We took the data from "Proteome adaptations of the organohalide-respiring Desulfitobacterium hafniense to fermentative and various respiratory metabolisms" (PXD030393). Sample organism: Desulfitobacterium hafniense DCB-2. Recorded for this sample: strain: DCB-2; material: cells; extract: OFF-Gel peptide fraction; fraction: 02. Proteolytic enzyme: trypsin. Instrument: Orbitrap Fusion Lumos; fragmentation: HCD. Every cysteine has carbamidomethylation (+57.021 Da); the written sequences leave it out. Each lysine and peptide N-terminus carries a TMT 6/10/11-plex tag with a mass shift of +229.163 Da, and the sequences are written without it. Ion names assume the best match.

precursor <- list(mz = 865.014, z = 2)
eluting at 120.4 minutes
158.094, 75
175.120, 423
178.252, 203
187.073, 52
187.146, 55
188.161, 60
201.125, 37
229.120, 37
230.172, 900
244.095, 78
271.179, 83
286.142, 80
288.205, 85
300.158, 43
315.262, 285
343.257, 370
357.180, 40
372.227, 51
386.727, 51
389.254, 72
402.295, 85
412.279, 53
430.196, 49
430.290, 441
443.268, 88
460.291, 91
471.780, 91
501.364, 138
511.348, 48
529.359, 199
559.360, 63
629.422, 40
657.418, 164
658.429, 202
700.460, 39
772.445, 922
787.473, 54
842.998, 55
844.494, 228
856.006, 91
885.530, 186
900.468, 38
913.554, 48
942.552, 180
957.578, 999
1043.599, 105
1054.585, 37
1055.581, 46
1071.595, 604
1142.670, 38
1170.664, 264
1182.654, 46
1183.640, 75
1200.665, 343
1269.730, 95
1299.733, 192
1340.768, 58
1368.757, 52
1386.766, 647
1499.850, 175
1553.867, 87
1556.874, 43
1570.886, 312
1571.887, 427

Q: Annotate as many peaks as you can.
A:
- 175.120: y1
- 288.205: y2
- 389.254: y3
- 460.291: y4
- 559.360: y5
- 658.429: y6
- 787.473: y7
- 844.494: y8
- 957.578: y9
- 1200.665: y11
- 1299.733: y12
- 1386.766: y13
- 343.257: b1
- 430.290: b2
- 529.359: b3
- 657.418: b4
- 772.445: b5
- 885.530: b6
- 942.552: b7
- 1071.595: b8
- 1170.664: b9
- 1269.730: b10
- 1340.768: b11
- 158.094: y1-NH3
- 271.179: y2-NH3
- 372.227: y3-NH3
- 443.268: y4-NH3
- 1055.581: y10-NH3
- 1182.654: y11-H2O
- 1183.640: y11-NH3
- 1368.757: y13-H2O
- 412.279: b2-H2O
- 511.348: b3-H2O
- 315.262: a1
- 402.295: a2
- 501.364: a3
- 629.422: a4
- 1043.599: a8
- 1142.670: a9
- 856.006: p-H2O 2+
- 187.073: int. GE
- 201.125: int. DI-CO
- 229.120: int. DI
- 244.095: int. QD
- 286.142: int. DIG
- 300.158: int. IGE
- 357.180: int. QDI
- 430.196: int. SVQD
- 230.172: intact tag

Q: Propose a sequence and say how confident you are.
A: LSVQDIGEVVATLR (near certain)

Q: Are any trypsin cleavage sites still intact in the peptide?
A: Missed sites: 0.

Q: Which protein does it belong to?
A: Precorrin-4 C11-methyltransferase (Dhaf_1298, B8G236), residues 173 to 186.

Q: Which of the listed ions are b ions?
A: b1, b2, b3, b4, b5, b6, b7, b8, b9, b10 and b11.